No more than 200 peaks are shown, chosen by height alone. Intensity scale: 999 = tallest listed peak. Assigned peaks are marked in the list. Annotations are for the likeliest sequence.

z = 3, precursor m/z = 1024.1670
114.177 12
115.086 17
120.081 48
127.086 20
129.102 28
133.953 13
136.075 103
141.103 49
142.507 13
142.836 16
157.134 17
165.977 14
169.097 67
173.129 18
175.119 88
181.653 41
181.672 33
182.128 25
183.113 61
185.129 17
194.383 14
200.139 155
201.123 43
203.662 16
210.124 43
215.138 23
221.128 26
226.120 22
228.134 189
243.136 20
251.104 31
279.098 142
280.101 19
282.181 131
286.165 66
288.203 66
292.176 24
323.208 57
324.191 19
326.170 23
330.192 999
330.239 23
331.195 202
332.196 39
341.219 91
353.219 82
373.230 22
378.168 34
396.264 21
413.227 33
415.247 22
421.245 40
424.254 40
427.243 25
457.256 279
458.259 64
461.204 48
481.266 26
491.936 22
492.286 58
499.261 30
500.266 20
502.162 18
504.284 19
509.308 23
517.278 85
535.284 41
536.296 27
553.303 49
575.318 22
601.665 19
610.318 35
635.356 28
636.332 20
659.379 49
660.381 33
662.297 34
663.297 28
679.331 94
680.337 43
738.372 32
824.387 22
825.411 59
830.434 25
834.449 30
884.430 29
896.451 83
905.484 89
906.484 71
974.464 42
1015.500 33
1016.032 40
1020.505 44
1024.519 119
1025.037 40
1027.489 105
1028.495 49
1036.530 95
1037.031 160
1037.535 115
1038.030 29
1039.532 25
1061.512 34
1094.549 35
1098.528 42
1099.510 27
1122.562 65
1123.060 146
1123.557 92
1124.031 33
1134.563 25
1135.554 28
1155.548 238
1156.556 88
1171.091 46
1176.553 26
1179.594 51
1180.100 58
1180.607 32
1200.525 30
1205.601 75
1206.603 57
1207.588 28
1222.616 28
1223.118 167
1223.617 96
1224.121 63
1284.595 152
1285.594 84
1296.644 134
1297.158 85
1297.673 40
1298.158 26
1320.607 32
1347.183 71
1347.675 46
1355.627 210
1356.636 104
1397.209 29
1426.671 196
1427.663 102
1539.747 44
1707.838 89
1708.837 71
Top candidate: unidentified
Measured neutral mass: 3069.479 Da

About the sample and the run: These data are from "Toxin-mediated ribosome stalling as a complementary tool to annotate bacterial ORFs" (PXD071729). Sample species: Mycobacterium tuberculosis H37Rv. Proteolytic enzyme: trypsin. These spectra were measured on Orbitrap Eclipse.